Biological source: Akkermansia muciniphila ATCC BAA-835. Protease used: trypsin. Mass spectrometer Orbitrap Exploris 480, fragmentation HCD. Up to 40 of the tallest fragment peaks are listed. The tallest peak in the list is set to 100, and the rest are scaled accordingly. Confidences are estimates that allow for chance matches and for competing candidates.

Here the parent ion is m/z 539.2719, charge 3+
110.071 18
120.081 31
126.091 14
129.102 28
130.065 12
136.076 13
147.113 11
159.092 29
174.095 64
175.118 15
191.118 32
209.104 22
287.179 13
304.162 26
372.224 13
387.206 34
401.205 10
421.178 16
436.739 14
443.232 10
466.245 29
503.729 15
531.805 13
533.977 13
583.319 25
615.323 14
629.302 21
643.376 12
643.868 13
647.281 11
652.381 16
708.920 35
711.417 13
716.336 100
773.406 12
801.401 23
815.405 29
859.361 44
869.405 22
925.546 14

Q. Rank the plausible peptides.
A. RKGDGTWVSYYQR - 99%

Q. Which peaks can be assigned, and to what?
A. {"716.336": "y_5", "387.206": "internal TWV", "159.092": "imm. W", "466.245": "y_3", "815.405": "y_6", "801.401": "b_7", "629.302": "y_4", "175.118": "y_1", "615.323": "b_6", "136.076": "imm. Y", "773.406": "a_7", "401.205": "b_7++"}

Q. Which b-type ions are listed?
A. b6 and b7.

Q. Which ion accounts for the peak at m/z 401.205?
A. m/z 401.205 is assigned as b_7++, that is, the first 7 residues (RKGDGTW), charge 2+.

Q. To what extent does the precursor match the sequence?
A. We calculate m/z 539.2707, so the error is +2.2 ppm.

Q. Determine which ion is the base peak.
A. At m/z 716.336 the ion is y_5, which denotes the last 5 residues (SYYQR), charge 1+.